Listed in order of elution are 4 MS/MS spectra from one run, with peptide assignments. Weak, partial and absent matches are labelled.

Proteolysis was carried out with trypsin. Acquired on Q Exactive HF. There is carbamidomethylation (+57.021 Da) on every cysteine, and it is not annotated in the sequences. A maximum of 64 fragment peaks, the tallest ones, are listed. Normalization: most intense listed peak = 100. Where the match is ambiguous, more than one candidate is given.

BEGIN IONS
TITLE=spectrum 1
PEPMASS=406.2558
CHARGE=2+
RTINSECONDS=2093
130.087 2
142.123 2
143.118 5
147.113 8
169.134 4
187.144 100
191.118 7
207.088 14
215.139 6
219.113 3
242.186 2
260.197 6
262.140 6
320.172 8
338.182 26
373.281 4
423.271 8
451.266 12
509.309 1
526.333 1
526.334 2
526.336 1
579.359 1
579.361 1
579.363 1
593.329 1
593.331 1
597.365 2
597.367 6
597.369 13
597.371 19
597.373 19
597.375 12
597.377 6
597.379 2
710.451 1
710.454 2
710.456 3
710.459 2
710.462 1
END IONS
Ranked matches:
- TLAH[+15.9949]LLK: probable, 90%
Formula: C37H66N10O10
Annotation:
- y1-NH3, 130.087
- y1, 147.113
- a2, 187.144
- b2, 215.139
- y2-H2O, 242.186
- y2, 260.197
- int(LAH[+15.9949]), 338.182
- y3, 373.281
- int(LAH[+15.9949]L), 451.266
- y4-NH3, 509.309
- y4, 526.334
- y5, 597.371
- y6, 710.456

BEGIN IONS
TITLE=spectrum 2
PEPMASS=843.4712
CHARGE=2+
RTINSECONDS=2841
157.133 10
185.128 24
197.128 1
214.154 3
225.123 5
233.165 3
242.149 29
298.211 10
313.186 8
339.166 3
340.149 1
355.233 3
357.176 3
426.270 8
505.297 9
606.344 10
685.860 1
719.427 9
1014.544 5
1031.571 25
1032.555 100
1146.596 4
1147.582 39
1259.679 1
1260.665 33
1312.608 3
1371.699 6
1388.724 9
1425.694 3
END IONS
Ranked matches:
- QIAILTEMPRSQ[+0.9840]IGK: favoured, 65%
- LALGAAAVALASLTACGR: outside chance, 10%
- QIAILTEMPRSQIGK via the M+1 peak: outside chance, 5%
Annotation, taking the likeliest candidate:
- a2, 214.154
- b2-NH3, 225.123
- b2, 242.149
- int(IAI), 298.211
- b3, 313.186
- b4, 426.270
- y10, 1147.582
- y11, 1260.665

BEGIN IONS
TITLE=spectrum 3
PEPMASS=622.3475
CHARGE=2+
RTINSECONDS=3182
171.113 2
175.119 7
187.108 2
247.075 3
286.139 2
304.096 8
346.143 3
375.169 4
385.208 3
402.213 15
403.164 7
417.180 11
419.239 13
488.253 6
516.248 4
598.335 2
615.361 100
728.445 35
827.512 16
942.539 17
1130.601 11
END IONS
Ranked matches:
- LGMN[+0.9840]VIPVPFR: secure, 99%
Formula: C58H94N14O14S
Annotation:
- b2, 171.113
- y1, 175.119
- int(MN[+0.9840]), 247.075
- int(GMN[+0.9840]), 304.096
- int(MN[+0.9840]V), 346.143
- y3-NH3, 402.213
- int(GMN[+0.9840]V), 403.164
- b4, 417.180
- y3, 419.239
- a5, 488.253
- b5, 516.248
- y5-NH3, 598.335
- y5, 615.361
- y6, 728.445
- y7, 827.512
- y8, 942.539
- y10, 1130.601

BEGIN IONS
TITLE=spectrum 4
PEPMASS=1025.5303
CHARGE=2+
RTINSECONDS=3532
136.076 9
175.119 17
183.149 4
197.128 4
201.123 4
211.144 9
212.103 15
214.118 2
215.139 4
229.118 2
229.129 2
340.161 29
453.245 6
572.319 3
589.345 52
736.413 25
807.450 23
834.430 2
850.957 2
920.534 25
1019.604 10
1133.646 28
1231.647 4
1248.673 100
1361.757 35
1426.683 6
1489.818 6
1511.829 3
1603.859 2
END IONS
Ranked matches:
- SDFPNQIN[+0.9840]NVLAFPGLFR: secure, 98%
Formula: C95H140N24O27
Annotation:
- y1, 175.119
- int(IN[+0.9840]-CO), 201.123
- int(PN), 212.103
- int(NV), 214.118
- int(IN[+0.9840]), 229.118
- int(PNQ), 340.161
- int(PNQI), 453.245
- y5-NH3, 572.319
- y5, 589.345
- y6, 736.413
- y7, 807.450
- y15++, 850.957
- y8, 920.534
- y9, 1019.604
- y10, 1133.646
- y11-NH3, 1231.647
- y11, 1248.673
- y12, 1361.757
- y13, 1489.818
- y14, 1603.859